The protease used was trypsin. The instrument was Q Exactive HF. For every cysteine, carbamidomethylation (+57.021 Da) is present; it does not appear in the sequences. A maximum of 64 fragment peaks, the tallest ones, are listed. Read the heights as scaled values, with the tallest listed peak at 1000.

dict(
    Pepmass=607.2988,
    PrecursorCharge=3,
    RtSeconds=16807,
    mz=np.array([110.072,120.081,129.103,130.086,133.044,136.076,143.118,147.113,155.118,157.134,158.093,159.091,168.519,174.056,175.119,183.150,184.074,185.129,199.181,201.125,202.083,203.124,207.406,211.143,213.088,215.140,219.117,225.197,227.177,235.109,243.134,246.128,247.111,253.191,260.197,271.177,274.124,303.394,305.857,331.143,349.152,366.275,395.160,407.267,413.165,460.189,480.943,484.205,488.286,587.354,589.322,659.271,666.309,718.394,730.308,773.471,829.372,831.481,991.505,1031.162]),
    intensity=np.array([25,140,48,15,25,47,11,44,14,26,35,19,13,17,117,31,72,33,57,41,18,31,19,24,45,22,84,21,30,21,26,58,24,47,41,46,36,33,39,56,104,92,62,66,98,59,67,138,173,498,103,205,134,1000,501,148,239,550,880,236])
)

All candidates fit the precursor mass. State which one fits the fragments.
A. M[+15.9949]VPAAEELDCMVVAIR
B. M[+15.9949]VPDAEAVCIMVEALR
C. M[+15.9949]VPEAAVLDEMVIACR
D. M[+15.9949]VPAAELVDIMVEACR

Which one? B, M[+15.9949]VPDAEAVCIMVEALR.

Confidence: confident
Peak labels: 175.12 = y1, 488.29 = y4, 587.35 = y5, 718.39 = y6, 831.48 = y7, 991.51 = y8, 247.11 = b2, 659.27 = b6, 730.31 = b7, 829.37 = b8, 158.09 = y1-NH3, 271.18 = y2-NH3, 666.31 = b7-CH4SO, 219.12 = a2, 157.13 = int. AL-CO, 185.13 = int. AL, 213.09 = int. PD, 246.13 = int. CI-CO, 274.12 = int. CI, 331.14 = int. AVC, 413.17 = int. PDAE, 460.19 = int. EAVC, 484.21 = int. PDAEA, 133.04 = imm. C(cam)